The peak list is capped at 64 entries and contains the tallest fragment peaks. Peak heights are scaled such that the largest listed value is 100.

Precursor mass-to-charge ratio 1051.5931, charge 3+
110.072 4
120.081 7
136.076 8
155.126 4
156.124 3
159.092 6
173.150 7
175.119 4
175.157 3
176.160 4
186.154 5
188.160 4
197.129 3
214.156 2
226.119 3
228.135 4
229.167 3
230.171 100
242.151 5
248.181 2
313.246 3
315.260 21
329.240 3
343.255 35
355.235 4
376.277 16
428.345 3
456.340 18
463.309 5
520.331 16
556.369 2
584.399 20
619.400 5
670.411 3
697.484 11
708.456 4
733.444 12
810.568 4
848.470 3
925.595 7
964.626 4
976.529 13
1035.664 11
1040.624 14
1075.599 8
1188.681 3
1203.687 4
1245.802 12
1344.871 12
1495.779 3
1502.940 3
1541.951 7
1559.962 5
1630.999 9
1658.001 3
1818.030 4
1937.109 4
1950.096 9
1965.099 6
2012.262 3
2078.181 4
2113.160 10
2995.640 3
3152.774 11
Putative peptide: [+229.1629]-IIQLLDDYPK[+229.1629]C[+57.0215]FIVGADNVGSK[+229.1629]
ID confidence: secure
PTMs: a TMT 6/10/11-plex tag on the N-terminus, a TMT 6/10/11-plex tag on K10, carbamidomethylation on C11 and a TMT 6/10/11-plex tag on K22
Formula: C135[13C]12H237N30[15N]3O40S
Error: +0.5 ppm
Matched intensity: 74%
Backbone bonds with an ion: 19 of 21
Neutral mass: 3151.757 Da
Fragment ions: 376.277 y1, 463.309 y2, 520.331 y3, 619.400 y4, 733.444 y5, 848.470 y6, 976.529 y8, 1075.599 y9, 1188.681 y10, 1495.779 y12, 1950.096 y14, 2113.160 y15, 343.255 b1, 456.340 b2, 584.399 b3, 697.484 b4, 810.568 b5, 925.595 b6, 1040.624 b7, 1203.687 b8, 1658.001 b10, 1818.030 b11, 1965.099 b12, 2078.181 b13, 315.260 a1, 428.345 a2, 1937.109 a12, 3152.774 precursor, 214.156 int. IQ-28, 228.135 int. VGA, 242.151 int. IQ, 355.235 int. IQL, 120.081 Imm-F, 136.076 Imm-Y, 230.171 intact tag

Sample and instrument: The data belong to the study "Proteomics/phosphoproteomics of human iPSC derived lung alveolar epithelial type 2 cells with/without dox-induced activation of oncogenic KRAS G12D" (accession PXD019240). The sample derives from Homo sapiens. The sample: strain: iPSC line with NKX2-1 GFP and SFTPC tdTomato reporters; material: iPSC-derived alveolar epithelial type 2 cells; genotype: doxycycline-inducible KRAS G12D in AAVS1; extract: whole proteome; tmt mix: doxycycline vs vehicle. Cleaved with trypsin. Spectra were acquired on Q Exactive HF-X. Fragments with a clear isotope pattern were recalculated as singly charged ions.